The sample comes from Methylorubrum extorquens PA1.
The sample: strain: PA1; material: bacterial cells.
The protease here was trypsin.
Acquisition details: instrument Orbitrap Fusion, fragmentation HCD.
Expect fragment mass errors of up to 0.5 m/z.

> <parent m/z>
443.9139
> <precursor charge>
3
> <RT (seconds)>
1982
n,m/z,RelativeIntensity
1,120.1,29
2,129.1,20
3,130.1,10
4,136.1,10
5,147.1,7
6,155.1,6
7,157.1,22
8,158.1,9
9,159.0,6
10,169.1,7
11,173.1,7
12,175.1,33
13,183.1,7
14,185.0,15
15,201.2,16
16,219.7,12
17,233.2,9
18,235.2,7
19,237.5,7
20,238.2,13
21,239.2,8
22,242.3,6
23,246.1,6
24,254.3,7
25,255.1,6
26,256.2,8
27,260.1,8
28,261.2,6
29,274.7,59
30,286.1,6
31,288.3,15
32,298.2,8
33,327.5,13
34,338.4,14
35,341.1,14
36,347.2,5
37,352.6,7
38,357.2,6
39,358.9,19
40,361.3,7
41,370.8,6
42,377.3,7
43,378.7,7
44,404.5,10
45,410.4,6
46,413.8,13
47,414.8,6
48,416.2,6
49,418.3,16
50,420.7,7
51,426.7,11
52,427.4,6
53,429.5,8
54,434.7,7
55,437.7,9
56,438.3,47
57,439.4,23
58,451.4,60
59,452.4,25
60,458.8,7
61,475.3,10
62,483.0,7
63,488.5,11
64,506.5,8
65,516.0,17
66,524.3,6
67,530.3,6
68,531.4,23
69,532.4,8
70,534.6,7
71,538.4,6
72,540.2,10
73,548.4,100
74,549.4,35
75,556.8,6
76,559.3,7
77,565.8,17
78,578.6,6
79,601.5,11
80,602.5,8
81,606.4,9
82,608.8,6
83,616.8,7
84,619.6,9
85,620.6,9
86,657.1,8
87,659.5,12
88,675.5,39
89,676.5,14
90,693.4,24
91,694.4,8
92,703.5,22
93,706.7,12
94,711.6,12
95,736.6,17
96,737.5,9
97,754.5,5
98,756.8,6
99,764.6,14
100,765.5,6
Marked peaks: 175.1 is y1 +R, 288.3 is y2 +L, 451.4 is y3 +Y, 548.4 is y4 +P, 274.7 is y4^2+, 619.6 is y5 +A, 516.0 is y9^2+, 201.2 is b2 +EA, 711.6 is b7, 531.4 is y4-NH3, 183.1 is b2-H2O, 606.4 is b6-H2O, 136.1 is immonium Y, 452.4 is y3 iso1, 532.4 is y4-NH3 iso1, 549.4 is y4 iso1
ID: EAVRPASAPYLR
Chance of being right: 0.99
Modified residues: none | Molecular formula: C59H96N18O17 | Theoretical neutral mass: 1328.7201 Da | Mass error: -0.2 ppm | Cleavages seen: 7 of 11 | Observed mass: 1328.720 Da | Order not fixed by the main ion series: E1-A2, R4-S7